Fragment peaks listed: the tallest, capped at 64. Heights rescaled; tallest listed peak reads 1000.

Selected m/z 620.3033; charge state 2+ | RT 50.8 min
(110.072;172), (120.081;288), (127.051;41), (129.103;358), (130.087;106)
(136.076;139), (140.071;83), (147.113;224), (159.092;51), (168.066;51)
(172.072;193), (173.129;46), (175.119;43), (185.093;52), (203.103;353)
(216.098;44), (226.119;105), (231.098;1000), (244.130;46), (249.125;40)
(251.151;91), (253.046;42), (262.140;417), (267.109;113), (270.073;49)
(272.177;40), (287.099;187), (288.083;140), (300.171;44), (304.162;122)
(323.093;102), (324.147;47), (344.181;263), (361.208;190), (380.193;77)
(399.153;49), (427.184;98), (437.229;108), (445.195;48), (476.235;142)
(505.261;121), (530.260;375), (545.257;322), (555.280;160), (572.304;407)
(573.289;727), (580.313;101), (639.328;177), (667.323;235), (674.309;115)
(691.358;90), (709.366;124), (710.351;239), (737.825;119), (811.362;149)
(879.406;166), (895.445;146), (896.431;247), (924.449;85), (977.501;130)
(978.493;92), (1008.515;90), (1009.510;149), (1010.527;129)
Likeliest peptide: TEIWHPN[Deamidated]VDK
Reliability: almost certain, 99%
Modifications: deamidation on N7
Chemical formula: C56H82N14O18
Mass error: -0.9 ppm
Matched intensity: 60%
Species: Homo sapiens
Precursor neutral mass: 1238.592 Da
Identified fragments:
110.072	immonium H
129.103	y1-H2O
130.087	y1-NH3
147.113	y1
159.092	immonium W
203.103	a2
231.098	b2
244.130	y2-H2O
262.140	y2
272.177	internal IW-CO
300.171	internal IW
324.147	internal WH
344.181	b3
361.208	y3
427.184	internal PN[Deamidated]VD
437.229	internal IWH
476.235	y4
505.261	y8++
530.260	b4
555.280	y5-H2O
573.289	y5
639.328	a5
667.323	b5
710.351	y6
879.406	b7
896.431	y7
1009.510	y8

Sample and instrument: The biological material was derived from Homo sapiens. Dissociation method: HCD.